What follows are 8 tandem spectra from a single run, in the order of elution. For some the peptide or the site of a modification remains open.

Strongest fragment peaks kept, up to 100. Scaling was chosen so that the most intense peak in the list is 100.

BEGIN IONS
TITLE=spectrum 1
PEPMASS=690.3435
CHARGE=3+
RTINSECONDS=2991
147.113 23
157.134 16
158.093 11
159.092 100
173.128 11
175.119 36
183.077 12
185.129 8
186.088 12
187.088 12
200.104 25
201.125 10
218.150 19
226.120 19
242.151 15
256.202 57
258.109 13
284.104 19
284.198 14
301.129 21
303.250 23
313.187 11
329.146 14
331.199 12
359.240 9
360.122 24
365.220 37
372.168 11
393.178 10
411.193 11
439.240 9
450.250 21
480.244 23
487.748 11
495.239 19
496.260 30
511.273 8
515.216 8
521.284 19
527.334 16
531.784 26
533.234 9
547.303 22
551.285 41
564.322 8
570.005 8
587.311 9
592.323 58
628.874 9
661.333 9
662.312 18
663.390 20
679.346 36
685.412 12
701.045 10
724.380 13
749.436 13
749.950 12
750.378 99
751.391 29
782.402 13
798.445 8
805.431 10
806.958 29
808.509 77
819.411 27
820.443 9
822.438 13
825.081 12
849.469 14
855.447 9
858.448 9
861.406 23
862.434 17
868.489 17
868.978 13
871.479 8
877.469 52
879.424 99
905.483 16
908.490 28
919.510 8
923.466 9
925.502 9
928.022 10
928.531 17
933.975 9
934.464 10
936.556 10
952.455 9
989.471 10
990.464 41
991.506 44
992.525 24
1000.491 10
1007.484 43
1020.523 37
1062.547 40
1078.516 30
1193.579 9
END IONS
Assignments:
147.113 → y1
158.093 → int. NA-CO
159.092 → immonium W
186.088 → int. NA
200.104 → int. AQ
201.125 → y2-NH3
218.150 → y2
242.151 → b2
258.109 → int. QE
301.129 → int. WN
313.187 → b3
329.146 → int. AQE
365.220 → y3
372.168 → int. WNA
439.240 → b8^2+
450.250 → b4
480.244 → y4
487.748 → b9-NH3^2+
495.239 → y9-H2O^2+
496.260 → b9^2+
521.284 → b5
531.784 → b10^2+
551.285 → y5
592.323 → b6
661.333 → y6-H2O
662.312 → y6-NH3
679.346 → y6
750.378 → y7
861.406 → y8-H2O
877.469 → b8
879.424 → y8
989.471 → y9-H2O
990.464 → y9-NH3
991.506 → b9
1007.484 → y9
1062.547 → b10
1078.516 → y10
Suggested sequence: GK[+56.0262]AHAAVWNAQEAQADFAK 0.90
Error: -1.9 ppm | Measured neutral mass: 2068.009 Da | Residues whose order the peaks leave open: G1-K2, V7-W8

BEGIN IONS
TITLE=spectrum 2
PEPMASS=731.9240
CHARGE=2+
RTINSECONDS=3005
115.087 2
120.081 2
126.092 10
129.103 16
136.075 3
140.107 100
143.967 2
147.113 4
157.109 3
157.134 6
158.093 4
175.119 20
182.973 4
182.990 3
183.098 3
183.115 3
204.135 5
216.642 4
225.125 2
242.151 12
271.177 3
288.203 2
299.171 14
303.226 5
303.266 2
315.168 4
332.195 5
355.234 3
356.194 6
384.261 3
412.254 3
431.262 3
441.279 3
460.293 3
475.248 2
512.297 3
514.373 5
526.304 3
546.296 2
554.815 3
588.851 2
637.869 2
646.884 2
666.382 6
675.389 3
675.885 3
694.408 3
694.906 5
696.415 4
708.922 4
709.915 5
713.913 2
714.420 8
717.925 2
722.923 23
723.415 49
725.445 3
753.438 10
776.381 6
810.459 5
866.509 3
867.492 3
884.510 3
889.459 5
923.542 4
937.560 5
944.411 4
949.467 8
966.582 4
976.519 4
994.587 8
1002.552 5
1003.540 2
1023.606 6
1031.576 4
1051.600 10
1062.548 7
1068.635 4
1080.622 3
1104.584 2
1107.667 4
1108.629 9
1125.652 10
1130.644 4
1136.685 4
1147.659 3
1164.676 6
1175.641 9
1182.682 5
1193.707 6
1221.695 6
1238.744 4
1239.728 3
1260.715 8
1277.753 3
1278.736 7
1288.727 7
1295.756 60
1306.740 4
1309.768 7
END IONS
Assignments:
120.081 → immonium F
129.103 → y1-H2O
147.113 → y1
157.134 → a1
204.135 → y2
315.168 → b2-NH3
332.195 → b2
431.262 → y4
460.293 → b3
546.296 → y5
776.381 → y7
889.459 → y8
1002.552 → y9
1031.576 → b8
1130.644 → b9
Suggested sequence: K[+56.0262]FKLITEDVQGK isolated at M+1 0.30; alternatively KFK[+56.0262]LITEDVQGK isolated at M+1 0.10
The site of the modification is ambiguous.
Measured neutral mass: 1461.833 Da (M+1 peak)

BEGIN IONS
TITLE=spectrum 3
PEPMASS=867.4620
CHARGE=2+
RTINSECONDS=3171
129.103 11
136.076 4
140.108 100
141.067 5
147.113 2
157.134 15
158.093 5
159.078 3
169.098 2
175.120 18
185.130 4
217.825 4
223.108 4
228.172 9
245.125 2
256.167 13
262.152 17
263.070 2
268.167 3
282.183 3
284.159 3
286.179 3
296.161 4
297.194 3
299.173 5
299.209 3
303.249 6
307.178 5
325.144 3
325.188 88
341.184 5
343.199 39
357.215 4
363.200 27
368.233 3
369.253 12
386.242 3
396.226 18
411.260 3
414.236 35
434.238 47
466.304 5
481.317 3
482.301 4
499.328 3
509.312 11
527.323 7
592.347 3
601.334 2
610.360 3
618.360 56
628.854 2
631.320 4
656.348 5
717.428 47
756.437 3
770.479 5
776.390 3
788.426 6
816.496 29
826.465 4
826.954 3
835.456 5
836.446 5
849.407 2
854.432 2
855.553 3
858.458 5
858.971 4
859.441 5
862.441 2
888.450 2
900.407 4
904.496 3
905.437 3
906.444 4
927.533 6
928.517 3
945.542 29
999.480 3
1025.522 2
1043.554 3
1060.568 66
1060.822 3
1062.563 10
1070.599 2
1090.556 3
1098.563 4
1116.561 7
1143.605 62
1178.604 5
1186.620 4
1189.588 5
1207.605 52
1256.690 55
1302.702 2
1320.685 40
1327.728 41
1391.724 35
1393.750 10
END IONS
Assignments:
141.067 → b2-H2O
157.134 → int. AL-CO
158.093 → y1-NH3
159.078 → b2
175.120 → y1
185.130 → int. AL
228.172 → int. K[+56.0262]A-CO
245.125 → y2-NH3
256.167 → int. K[+56.0262]A
262.152 → y2
263.070 → int. M[+15.9949]D
268.167 → int. TK[+56.0262]-H2O
286.179 → int. TK[+56.0262]
325.188 → b3-H2O
343.199 → b3
357.215 → int. TK[+56.0262]A
363.200 → y3
369.253 → int. K[+56.0262]AL
386.242 → a4
396.226 → b4-H2O
414.236 → b4
434.238 → y4
499.328 → a5
509.312 → b5-H2O
527.323 → b5
601.334 → y5-NH3
610.360 → b6-CH4SO
618.360 → y5
656.348 → b6-H2O
717.428 → y6
788.426 → y13^2+
816.496 → y7
854.432 → b8-CH4SO
858.458 → prec-H2O^2+
927.533 → y8-H2O
928.517 → y8-NH3
945.542 → y8
999.480 → b9-H2O
1060.568 → y9
1098.563 → b10-H2O
1116.561 → b10
1143.605 → y10-CH4SO
1189.588 → y10-H2O
1207.605 → y10
1256.690 → y11-CH4SO
1320.685 → y11
1327.728 → y12-CH4SO
1391.724 → y12
Suggested sequence: GTK[+56.0262]ALM[+15.9949]DEVVK[+56.0262]ATSR 0.90
Error: +3.8 ppm | Measured neutral mass: 1732.909 Da | Residues whose order the peaks leave open: G1-T2

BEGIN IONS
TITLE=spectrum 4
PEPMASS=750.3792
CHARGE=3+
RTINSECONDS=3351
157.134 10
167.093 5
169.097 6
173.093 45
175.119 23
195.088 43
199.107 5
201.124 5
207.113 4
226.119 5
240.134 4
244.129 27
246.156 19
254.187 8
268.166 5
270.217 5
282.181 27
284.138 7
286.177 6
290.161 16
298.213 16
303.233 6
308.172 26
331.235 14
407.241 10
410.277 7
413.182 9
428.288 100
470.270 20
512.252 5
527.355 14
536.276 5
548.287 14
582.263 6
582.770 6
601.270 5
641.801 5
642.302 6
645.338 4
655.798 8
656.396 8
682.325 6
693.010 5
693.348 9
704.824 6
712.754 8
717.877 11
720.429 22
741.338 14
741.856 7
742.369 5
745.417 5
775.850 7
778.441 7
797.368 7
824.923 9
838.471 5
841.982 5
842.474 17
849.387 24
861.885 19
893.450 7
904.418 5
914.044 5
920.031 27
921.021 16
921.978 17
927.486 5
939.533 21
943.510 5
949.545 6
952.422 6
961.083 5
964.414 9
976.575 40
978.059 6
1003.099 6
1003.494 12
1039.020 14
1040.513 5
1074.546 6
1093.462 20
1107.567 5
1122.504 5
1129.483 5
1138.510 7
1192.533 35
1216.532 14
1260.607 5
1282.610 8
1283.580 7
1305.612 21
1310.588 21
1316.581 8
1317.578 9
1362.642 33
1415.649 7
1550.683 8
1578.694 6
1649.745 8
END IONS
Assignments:
173.093 → b2
226.119 → b3-H2O
244.129 → b3
331.235 → y2
410.277 → y3-H2O
413.182 → int. PWE
428.288 → y3
470.270 → y7^2+
512.252 → int. PWEV
527.355 → y4
582.263 → b11^2+
582.770 → b11^2+ isotope
601.270 → b6
655.798 → b12^2+
656.396 → y5
693.010 → y17^3+
693.348 → y17^3+ isotope
797.368 → b14^2+
824.923 → y13^2+
842.474 → y6
861.885 → b15^2+
893.450 → y14^2+
921.978 → y15^2+
939.533 → y7
1003.494 → y16^2+
1039.020 → y17^2+
1074.546 → y18^2+
1310.588 → b12
Suggested sequence: TAAYGHFGRDSFPWEVPK[+56.0262]K 0.50; alternatively TAAYGHFGRDSFPWEVPKK[+56.0262] 0.40
The site of the modification is ambiguous.
Measured neutral mass: 2248.116 Da

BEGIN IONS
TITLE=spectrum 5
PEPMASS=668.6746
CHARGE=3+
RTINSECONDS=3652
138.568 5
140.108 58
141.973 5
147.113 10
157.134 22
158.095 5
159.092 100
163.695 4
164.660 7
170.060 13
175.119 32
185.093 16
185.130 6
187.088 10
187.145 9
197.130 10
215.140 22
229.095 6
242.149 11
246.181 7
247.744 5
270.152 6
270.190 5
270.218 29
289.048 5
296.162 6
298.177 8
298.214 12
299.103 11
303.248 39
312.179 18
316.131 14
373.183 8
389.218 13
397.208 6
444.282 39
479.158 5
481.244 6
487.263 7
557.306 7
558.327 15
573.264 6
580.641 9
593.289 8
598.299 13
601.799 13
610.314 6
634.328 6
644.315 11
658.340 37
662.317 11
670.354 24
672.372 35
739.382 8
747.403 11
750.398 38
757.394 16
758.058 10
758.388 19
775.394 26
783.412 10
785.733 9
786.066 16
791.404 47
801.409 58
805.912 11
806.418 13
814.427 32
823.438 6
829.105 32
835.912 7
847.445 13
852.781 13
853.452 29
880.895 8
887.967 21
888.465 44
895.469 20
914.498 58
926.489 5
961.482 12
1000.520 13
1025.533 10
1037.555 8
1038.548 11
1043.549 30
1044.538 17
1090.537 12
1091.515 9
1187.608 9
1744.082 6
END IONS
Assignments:
147.113 → y1
157.134 → a1
159.092 → immonium W
185.130 → b1
242.149 → b2
246.181 → y2
298.177 → int. PTV
389.218 → b3
444.282 → y4
481.244 → b8^2+
558.327 → y5
644.315 → b6-H2O
662.317 → b6
672.372 → y6
747.403 → a7
757.394 → b7-H2O
775.394 → b7
783.412 → y7-H2O
801.409 → y7
914.498 → y8
961.482 → b8
1025.533 → y9-H2O
1043.549 → y9
1090.537 → b9
Suggested sequence: [+56.0262]-KGFSEGLWEIENNPTVK 0.50; alternatively K[+56.0262]GFSEGLWEIENNPTVK 0.35
The site of the modification is ambiguous.
Measured neutral mass: 2003.002 Da

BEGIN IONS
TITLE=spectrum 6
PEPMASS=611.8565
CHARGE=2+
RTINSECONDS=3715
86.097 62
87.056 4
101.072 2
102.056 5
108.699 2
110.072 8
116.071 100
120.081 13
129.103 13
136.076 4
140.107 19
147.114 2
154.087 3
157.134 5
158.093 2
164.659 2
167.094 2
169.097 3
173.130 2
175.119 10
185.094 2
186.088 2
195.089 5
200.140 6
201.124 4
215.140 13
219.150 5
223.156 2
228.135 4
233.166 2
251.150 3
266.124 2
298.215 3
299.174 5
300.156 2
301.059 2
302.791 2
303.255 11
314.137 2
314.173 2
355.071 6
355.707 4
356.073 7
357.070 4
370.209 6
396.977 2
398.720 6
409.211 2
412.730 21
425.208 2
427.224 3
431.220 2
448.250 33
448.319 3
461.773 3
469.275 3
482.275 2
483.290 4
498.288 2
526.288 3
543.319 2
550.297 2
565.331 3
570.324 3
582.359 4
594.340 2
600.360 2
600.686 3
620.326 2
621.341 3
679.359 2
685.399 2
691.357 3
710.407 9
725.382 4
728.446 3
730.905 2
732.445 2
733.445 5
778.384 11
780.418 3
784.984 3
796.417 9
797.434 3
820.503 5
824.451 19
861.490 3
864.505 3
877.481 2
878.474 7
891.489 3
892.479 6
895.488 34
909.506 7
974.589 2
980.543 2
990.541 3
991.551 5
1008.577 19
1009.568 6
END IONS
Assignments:
86.097 → immonium L/I
87.056 → immonium N
102.056 → immonium E
116.071 → y1
158.093 → int. NA-CO
173.130 → int. SI-CO
186.088 → int. NA
201.124 → int. SI
215.140 → y2
298.215 → int. IK[+56.0262]
299.174 → int. K[+56.0262]N
314.137 → int. PES
355.707 → b6^2+
370.209 → int. K[+56.0262]NA
412.730 → b7^2+
448.250 → b8^2+
483.290 → int. IK[+56.0262]NA
526.288 → b5
710.407 → b6
725.382 → int. PESIK[+56.0262]N
824.451 → b7
877.481 → b8-H2O
878.474 → b8-NH3
895.488 → b8
991.551 → b9-NH3
1008.577 → b9
1009.568 → y9-NH3
Suggested sequence: VPESIK[+56.0262]NALVP 0.90
Error: +1.3 ppm | Measured neutral mass: 1221.698 Da | Residues whose order the peaks leave open: V1-I5

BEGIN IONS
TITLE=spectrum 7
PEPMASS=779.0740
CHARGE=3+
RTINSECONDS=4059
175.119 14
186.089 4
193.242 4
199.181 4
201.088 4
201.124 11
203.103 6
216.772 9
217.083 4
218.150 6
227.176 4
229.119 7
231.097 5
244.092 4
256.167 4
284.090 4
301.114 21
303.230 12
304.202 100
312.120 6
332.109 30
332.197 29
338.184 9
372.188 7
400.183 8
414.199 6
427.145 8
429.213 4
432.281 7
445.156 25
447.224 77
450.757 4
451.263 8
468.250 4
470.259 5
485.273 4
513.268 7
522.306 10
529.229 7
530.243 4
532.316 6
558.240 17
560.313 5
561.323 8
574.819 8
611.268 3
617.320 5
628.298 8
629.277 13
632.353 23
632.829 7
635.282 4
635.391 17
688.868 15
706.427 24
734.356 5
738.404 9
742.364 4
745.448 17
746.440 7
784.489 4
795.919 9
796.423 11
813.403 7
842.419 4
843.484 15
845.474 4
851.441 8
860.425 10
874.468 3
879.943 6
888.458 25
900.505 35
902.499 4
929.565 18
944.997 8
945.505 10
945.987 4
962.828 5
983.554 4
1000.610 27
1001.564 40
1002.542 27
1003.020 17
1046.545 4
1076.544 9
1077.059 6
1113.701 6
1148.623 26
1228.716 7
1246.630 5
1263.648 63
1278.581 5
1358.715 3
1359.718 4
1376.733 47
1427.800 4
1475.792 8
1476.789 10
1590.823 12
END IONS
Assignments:
175.119 → y1
186.089 → int. GQ
201.124 → int. DL-CO
229.119 → int. DL
244.092 → int. QD
256.167 → int. ALA
301.114 → int. GQD
304.202 → a2
332.197 → b2
338.184 → y2
400.183 → int. GQDV
414.199 → int. DLGQ
429.213 → b3-H2O
447.224 → b3
450.757 → y8^2+
451.263 → y3
522.306 → y4
532.316 → a4
560.313 → b4
574.819 → y10^2+
617.320 → b5
635.391 → y5
688.868 → y12^2+
706.427 → y6
738.404 → y13^2+
795.919 → y14^2+
796.423 → y14^2+ isotope
842.419 → b7-H2O
843.484 → y7
851.441 → y15-NH3^2+
860.425 → b7
879.943 → y16-NH3^2+
888.458 → y16^2+
900.505 → y8
944.997 → y17^2+
945.505 → y17^2+ isotope
983.554 → y9-H2O
1001.564 → y9
1148.623 → y10
1246.630 → y11-NH3
1263.648 → y11
1358.715 → y12-H2O
1359.718 → y12-NH3
1376.733 → y12
1475.792 → y13
1476.789 → y13 isotope
1590.823 → y14
Suggested sequence: K[+56.0262]FDLGQDVIDFTGHALALYR 0.90
Error: -0.3 ppm | Measured neutral mass: 2334.200 Da | Residues whose order the peaks leave open: K1-F2

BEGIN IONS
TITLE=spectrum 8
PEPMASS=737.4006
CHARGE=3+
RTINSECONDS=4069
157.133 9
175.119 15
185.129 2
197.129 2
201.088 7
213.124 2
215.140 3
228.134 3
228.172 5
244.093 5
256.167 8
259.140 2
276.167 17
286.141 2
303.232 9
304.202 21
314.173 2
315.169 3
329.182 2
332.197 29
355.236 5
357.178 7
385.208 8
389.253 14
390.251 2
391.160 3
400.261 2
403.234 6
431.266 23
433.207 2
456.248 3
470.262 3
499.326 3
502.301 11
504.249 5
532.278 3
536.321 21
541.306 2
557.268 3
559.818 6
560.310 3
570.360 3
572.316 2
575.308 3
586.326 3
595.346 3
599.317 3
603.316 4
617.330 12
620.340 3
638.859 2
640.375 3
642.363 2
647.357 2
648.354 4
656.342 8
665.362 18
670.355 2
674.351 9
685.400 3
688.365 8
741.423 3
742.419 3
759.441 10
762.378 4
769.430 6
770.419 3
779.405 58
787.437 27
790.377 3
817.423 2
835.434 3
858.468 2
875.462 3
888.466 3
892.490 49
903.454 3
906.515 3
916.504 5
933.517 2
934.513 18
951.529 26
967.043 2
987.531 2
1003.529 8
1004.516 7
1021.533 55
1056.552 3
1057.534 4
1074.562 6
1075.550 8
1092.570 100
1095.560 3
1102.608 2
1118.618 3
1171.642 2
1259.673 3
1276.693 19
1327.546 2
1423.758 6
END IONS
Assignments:
157.133 → a1
175.119 → y1
185.129 → b1
197.129 → int. LT-H2O
201.088 → int. AE
215.140 → int. LT
228.134 → int. LN
228.172 → int. K[+56.0262]A-CO
244.093 → int. NE
256.167 → int. K[+56.0262]A
259.140 → y2-NH3
276.167 → y2
286.141 → int. VAD
304.202 → a2
314.173 → int. AEL
315.169 → b2-NH3
332.197 → b2
357.178 → int. ELN
385.208 → int. K[+56.0262]AE
389.253 → y3
391.160 → int. NEF
403.234 → int. FK[+56.0262]A
431.266 → b3
433.207 → int. FVAD
502.301 → b4
504.249 → int. LNEF
532.278 → int. FK[+56.0262]AE
536.321 → y4
559.818 → b9^2+
586.326 → b10-H2O^2+
599.317 → b5-H2O
617.330 → b5
647.357 → y5-H2O
656.342 → b6-H2O
665.362 → y5
674.351 → b6
759.441 → a7
762.378 → y6-NH3
769.430 → b7-H2O
779.405 → y6
787.437 → b7
875.462 → y7-NH3
892.490 → y7
906.515 → a8
934.513 → b8
1003.529 → y8-H2O
1004.516 → y8-NH3
1021.533 → y8
1074.562 → y9-H2O
1075.550 → y9-NH3
1092.570 → y9
1118.618 → b9
1259.673 → y10-NH3
1276.693 → y10
1423.758 → y11
Suggested sequence: [+56.0262]-KFVADGIFK[+56.0262]AELNEFLTR 0.70; alternatively K[+56.0262]FVADGIFK[+56.0262]AELNEFLTR 0.20
The site of the modification is ambiguous.
Measured neutral mass: 2209.180 Da

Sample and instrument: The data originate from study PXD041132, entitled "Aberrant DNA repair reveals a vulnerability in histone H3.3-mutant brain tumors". The sample originates from Homo sapiens. Total extracts run on SDS-PAGE; histone and SNAP-H3.3 bands excised, propionylated, trypsin digested, C8 StageTip cleaned; C18 nanoLC 50-min gradient, Q Exactive HF DDA top10. The peptides come from proteins digested with trypsin. Setup: Q Exactive HF, HCD.